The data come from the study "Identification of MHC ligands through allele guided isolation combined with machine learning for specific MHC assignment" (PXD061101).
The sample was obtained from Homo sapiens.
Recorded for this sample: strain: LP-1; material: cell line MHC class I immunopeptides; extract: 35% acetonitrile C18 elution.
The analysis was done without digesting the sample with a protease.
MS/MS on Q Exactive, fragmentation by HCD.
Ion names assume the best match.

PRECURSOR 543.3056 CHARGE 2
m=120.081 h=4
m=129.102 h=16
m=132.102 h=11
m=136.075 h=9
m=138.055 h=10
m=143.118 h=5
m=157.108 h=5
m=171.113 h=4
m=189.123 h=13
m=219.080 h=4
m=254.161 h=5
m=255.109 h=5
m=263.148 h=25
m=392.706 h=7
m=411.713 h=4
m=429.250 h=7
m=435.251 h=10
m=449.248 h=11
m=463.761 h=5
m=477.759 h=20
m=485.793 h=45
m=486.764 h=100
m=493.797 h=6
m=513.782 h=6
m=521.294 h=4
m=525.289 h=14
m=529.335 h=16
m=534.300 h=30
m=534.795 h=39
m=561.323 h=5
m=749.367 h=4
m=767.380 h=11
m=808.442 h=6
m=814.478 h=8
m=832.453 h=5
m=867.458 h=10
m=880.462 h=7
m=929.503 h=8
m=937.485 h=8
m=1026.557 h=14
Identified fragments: 132.102 y1 +L; 189.123 y2 +G; 561.323 y6; 832.453 y8 +RD; 929.503 y9 +P; 254.161 b2 +RP; 525.289 b4 +RD; 392.706 b7²⁺ +AST; 449.248 b8²⁺ +L; 477.759 b9²⁺ +G; 171.113 y2-H2O; 767.380 b7-NH3; 880.462 b8-NH3; 937.485 b9-NH3; 534.300 prec-H2O²⁺; 534.795 prec-NH3²⁺
Likeliest peptide: RPRDASTLGL (prob. 0.99)
Modified residues: none
Calculated mass: 1084.5989 Da
Error: -2.1 ppm
Intensity explained: 38%
Source protein: Dual E2 ubiquitin-conjugating enzyme/E3 ubiquitin-protein ligase BIRC6 (BIRC6, Q9NR09)
Protein positions: 3284-3293
Species: Homo sapiens
Residues whose order the peaks leave open: R3-D4, A5-T7